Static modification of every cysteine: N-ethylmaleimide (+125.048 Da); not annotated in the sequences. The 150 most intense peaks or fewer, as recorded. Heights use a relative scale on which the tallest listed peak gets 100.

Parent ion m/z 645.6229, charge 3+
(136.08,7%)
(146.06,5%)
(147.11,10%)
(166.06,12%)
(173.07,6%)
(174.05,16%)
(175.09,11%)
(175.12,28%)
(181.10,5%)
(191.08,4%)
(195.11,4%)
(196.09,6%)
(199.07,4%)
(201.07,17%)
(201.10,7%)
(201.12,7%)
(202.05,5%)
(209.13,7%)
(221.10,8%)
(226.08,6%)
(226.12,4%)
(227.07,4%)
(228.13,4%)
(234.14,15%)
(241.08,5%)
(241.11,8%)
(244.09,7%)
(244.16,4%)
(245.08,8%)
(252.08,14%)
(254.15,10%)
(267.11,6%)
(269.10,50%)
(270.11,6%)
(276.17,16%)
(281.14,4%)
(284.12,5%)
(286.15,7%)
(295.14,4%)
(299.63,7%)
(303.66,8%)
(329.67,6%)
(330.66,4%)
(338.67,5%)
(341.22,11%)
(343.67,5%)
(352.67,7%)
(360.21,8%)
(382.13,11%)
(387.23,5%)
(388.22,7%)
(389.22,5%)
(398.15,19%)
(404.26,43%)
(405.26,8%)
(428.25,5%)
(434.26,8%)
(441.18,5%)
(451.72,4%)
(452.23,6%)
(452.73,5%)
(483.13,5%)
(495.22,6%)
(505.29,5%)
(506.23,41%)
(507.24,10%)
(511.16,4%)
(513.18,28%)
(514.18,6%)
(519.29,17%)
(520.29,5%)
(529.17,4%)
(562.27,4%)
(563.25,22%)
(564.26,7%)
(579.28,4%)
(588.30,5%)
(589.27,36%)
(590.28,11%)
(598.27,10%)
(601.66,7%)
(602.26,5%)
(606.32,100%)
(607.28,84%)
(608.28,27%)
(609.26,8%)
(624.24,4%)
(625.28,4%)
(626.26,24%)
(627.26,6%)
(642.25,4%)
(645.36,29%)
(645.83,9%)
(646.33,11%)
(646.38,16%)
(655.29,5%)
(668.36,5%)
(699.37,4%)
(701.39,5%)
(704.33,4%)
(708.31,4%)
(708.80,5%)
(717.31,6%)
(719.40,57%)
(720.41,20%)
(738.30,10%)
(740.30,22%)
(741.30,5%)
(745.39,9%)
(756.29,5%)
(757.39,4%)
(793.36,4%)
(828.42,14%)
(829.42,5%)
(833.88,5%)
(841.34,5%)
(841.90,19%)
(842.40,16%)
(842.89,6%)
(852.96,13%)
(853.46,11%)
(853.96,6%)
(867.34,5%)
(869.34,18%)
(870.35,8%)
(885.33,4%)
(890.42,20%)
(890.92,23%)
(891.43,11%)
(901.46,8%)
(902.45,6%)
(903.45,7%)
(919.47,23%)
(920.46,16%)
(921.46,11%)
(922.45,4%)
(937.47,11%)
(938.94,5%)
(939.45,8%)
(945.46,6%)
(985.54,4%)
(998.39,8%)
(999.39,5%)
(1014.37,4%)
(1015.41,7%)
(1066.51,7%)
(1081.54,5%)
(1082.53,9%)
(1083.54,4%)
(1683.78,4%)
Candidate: MHEDINEEW(diox)ISDKTR (probable, 90%)
Elemental formula: C80H123N23O31S
Matched intensity: 41%
Backbone bonds with an ion: 13 of 14
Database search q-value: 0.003
Species: Rattus norvegicus
Neutral mass: 1933.847 Da
Order taken from the database: M1-H2
Identified fragments:
- y1, 175.12
- y2, 276.17
- y3, 404.26
- y4, 519.29
- y5, 606.32
- y5^2+, 303.66
- y6, 719.40
- y6^2+, 360.21
- y7, 937.47
- y8, 1066.51
- y13^2+, 833.88
- b2, 269.10
- b3, 398.15
- b4, 513.18
- b5, 626.26
- b6, 740.30
- b7, 869.34
- b8, 998.39
- y3-NH3, 387.23
- y6-H2O, 701.39
- y7-H2O, 919.47
- y9-H2O^2+, 589.27
- a2, 241.11
- a5, 598.27
- internal IS, 201.12
- internal NE-H2O, 226.08
- internal ED-H2O, 227.07
- internal IN, 228.13
- internal NE, 244.09
- internal ED, 245.08
- internal HE, 267.11
- internal HED, 382.13
- internal HEDI, 495.22
- b2 13C, 270.11
- y3 13C, 405.26
- b4 13C, 514.18
- y4 13C, 520.29
- y6 13C, 720.41
- b6 13C, 741.30
- b7 13C, 870.35
- b8 13C, 999.39

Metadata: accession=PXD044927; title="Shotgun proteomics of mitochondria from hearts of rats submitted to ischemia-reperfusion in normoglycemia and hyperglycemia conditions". The sample analysed here came from Rattus norvegicus. Sample details: material: cardiac mitochondria; treatment: ex vivo ischemia-reperfusion; medium: hyperglycemic Krebs-Henseleit buffer. Proteins were cut into peptides with trypsin. Instrument of acquisition: Q Exactive HF.